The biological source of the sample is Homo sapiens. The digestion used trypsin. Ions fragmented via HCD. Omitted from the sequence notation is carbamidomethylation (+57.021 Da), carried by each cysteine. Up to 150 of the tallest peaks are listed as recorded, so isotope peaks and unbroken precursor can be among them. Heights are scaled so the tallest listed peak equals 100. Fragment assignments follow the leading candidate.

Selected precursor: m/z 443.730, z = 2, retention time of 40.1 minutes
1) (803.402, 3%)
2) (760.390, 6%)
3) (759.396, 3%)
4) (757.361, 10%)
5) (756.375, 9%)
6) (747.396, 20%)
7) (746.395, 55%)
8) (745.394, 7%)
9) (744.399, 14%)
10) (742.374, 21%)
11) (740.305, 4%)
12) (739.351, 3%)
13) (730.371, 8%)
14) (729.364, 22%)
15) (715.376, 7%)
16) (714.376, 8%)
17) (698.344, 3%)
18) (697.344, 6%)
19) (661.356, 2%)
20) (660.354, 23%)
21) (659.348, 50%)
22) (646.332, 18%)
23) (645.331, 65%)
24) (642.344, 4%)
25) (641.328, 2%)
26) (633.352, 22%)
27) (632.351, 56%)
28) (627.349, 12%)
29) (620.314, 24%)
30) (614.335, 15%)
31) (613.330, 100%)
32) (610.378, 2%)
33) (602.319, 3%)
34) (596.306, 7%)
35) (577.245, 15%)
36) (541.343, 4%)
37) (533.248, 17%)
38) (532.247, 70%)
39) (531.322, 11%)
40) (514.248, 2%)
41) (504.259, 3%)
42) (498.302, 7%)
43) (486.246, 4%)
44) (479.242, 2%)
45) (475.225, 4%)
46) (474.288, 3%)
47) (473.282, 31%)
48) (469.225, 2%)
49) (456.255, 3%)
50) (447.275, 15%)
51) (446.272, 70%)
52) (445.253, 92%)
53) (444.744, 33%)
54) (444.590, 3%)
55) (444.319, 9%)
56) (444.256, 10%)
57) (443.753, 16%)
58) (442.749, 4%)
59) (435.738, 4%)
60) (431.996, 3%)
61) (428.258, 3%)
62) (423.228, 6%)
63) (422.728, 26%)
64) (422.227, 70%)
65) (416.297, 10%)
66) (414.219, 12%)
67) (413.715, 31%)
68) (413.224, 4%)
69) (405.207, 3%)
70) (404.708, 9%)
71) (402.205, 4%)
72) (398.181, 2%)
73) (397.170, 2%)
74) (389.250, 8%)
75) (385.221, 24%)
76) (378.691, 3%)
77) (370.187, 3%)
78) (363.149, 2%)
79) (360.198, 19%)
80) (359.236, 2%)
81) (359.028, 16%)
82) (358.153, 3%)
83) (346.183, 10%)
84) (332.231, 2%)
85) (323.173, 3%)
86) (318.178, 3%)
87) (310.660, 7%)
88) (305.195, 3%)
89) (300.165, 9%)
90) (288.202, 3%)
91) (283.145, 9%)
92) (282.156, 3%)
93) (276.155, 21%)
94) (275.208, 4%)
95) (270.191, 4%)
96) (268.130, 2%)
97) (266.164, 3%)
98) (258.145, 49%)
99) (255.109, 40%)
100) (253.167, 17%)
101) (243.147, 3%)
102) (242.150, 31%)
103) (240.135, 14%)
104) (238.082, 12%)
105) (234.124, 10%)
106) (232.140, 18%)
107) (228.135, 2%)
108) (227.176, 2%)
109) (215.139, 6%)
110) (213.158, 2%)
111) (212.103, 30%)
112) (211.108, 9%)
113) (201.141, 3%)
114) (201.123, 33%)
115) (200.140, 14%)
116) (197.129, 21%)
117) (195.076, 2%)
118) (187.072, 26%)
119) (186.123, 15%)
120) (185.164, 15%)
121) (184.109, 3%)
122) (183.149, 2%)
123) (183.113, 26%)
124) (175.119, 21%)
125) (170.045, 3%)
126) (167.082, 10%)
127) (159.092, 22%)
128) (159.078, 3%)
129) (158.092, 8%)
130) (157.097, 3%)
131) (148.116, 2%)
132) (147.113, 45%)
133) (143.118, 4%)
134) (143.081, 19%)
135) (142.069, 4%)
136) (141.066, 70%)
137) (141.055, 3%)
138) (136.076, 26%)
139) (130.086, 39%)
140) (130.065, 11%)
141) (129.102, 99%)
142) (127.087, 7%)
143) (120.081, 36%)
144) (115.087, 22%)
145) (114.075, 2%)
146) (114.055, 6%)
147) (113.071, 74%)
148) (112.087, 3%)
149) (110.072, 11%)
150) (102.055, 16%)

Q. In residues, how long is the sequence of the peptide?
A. Length: 8 residues.

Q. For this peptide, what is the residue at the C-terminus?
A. Lysine, symbol K.

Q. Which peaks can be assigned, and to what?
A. 147.113: y1 +K, 275.208: y2 +K, 332.231: y3 +G, 389.250: y4 +G, 446.272: y5 +G, 632.351: y6 +W, 746.395: y7 +N, 141.066: b1 +[Carbamyl]-P, 255.109: b2 +N, 129.102: y1-H2O, 130.086: y1-NH3, 729.364: y7-NH3, 238.082: b2-NH3, 113.071: a1, 243.147: int GGK, 300.165: int GGGK, 358.153: int NWG, 159.092: Imm-W, 114.075: a1 isotope, 142.069: b1 isotope, 148.116: y1 isotope, 447.275: y5 isotope, 633.352: y6 isotope, 730.371: y7-NH3 isotope, 747.396: y7 isotope

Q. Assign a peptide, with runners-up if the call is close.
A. [Carbamyl]-PNWGGGKK (confident)

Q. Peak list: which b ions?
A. b1 and b2.

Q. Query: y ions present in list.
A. y1, y2, y3, y4, y5, y6 and y7.

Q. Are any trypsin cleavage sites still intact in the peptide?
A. The missed-cleavage count is 1, with no cut after K7.